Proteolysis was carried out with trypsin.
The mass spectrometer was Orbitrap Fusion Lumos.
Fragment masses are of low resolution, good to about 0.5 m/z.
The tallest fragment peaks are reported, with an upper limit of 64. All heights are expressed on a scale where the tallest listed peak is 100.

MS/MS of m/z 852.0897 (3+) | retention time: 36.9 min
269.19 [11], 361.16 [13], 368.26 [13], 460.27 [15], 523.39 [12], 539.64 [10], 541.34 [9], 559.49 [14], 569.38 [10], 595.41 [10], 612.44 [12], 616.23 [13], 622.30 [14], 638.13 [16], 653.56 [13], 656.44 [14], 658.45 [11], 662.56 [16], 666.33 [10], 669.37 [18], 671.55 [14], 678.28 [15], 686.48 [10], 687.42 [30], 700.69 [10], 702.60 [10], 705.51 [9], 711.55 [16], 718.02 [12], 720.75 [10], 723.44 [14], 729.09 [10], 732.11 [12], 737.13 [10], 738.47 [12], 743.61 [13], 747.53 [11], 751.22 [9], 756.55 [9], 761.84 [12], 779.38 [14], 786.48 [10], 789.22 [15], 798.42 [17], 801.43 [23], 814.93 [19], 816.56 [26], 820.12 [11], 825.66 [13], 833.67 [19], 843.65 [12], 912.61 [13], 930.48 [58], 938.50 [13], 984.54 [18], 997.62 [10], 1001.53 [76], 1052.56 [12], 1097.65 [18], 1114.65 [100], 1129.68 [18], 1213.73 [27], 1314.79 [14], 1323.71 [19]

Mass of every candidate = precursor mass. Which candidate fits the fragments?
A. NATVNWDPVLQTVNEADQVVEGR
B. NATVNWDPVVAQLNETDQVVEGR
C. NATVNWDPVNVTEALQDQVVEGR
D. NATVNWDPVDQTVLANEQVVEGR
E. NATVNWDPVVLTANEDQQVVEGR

Best fit: D

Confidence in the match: confident
Peak annotations: 269.19 b3-H2O, 361.16 y3, 368.26 b4-H2O, 460.27 y4, 541.34 y5-H2O, 559.49 y5, 662.56 b12-H2O++, 669.37 b6-NH3 or y6-H2O, 671.55 b12++, 686.48 b6, 687.42 y6, 779.38 y14++, 801.43 b7, 816.56 y7, 930.48 y8, 984.54 y9-NH3, 997.62 b9, 1001.53 y9, 1097.65 b20++ or y10-NH3, 1114.65 y10, 1213.73 y11, 1314.79 y12, 1323.71 b12-H2O